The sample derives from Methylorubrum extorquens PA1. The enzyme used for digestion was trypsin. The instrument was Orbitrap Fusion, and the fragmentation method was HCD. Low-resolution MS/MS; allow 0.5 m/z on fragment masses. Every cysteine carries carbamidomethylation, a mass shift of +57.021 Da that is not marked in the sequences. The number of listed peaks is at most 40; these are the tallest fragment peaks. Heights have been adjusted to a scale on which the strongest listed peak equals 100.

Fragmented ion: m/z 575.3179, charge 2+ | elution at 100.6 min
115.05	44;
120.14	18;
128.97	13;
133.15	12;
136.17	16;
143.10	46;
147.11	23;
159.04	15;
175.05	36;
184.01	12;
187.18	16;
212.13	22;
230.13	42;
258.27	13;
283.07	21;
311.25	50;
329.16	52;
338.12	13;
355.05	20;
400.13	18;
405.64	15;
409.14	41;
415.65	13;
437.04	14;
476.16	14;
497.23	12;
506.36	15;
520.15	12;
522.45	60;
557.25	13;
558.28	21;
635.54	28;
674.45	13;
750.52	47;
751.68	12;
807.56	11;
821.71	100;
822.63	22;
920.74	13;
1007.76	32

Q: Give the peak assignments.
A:
175.05 → y1+ +R
338.12 → y2+ +Y
409.14 → y3+ +A
522.45 → y4+ +I
635.54 → y5+ +L
750.52 → y6+ +D
821.71 → y7+ +A
920.74 → y8+ +V
1007.76 → y9+ +S
143.10 → b1+ +(+43.01)-V
230.13 → b2+ +S
329.16 → b3+ +V
400.13 → b4+ +A
212.13 → b2-H2O+
311.25 → b3-H2O+
497.23 → b5-H2O+
115.05 → a1+
136.17 → Y immonium
751.68 → y6+ isotope
822.63 → y7+ isotope

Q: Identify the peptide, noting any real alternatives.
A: (+43.01)-VSVADLIAYR
Confidence in the match: 90%

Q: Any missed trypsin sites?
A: None present.

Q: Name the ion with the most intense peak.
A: That's y7+ at m/z 821.71, in other words the last 7 residues (ADLIAYR), charge 1+.